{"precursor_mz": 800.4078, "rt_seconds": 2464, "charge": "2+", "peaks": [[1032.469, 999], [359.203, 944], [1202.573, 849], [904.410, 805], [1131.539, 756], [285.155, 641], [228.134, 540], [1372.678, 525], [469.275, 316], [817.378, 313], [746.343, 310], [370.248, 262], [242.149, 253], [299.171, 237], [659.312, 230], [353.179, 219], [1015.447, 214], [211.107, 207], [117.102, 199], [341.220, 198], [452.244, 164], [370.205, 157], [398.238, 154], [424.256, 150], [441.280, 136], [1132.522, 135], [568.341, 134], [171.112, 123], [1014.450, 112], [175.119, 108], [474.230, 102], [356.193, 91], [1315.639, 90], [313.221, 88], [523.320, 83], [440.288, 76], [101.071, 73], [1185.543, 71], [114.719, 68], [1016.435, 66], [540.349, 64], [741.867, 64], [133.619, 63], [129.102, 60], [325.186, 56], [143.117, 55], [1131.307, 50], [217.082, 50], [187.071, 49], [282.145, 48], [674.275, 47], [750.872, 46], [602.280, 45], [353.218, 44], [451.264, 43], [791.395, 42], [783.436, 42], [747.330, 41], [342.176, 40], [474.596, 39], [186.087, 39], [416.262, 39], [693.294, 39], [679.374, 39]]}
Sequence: VQGLAVQSASGQDPSR (prob. 99%)
PTMs: none; Chemical formula: C65H110N22O25; Theoretical neutral mass: 1598.8012 Da; Error: -0.1 ppm; Explained intensity: 81%; Backbone bonds with an ion: 13 of 15; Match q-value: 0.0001
Interpreted peaks: 175.119 is y1 | 359.203 is y3 | 474.230 is y4 | 659.312 is y6 | 746.343 is y7 | 817.378 is y8 | 904.410 is y9 | 1032.469 is y10 | 1131.539 is y11 | 1202.573 is y12 | 1372.678 is y14 | 750.872 is y15 2+ | 228.134 is b2 | 285.155 is b3 | 398.238 is b4 | 469.275 is b5 | 568.341 is b6 | 783.436 is b8 | 342.176 is y3-NH3 | 1014.450 is y10-H2O | 1015.447 is y10-NH3 | 1185.543 is y12-NH3 | 741.867 is y15-H2O 2+ | 211.107 is b2-NH3 | 451.264 is b5-H2O | 679.374 is b7-NH3 | 441.280 is a5 | 540.349 is a6 | 791.395 is prec-H2O 2+ | 143.117 is int(GL-CO) | 171.112 is int(GL) | 186.087 is int(QG) | 242.149 is int(GLA) | 299.171 is int(QGL) | 341.220 is int(GLAV) | 370.205 is int(QGLA) | 101.071 is immonium Q

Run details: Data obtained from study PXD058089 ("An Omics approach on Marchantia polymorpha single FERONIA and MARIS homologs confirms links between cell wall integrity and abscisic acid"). Species sampled: Marchantia polymorpha. Recorded for this sample: run type: fraction series; material: thallus with rhizoids; pooled conditions: Tak-1, Tak-2, Mpfer-1, Mpmri-1; extract: strong cation exchange fractionation; fraction: SCX fraction 5. Protein cleavage by trypsin. Acquisition details: instrument Q Exactive Plus, fragmentation HCD.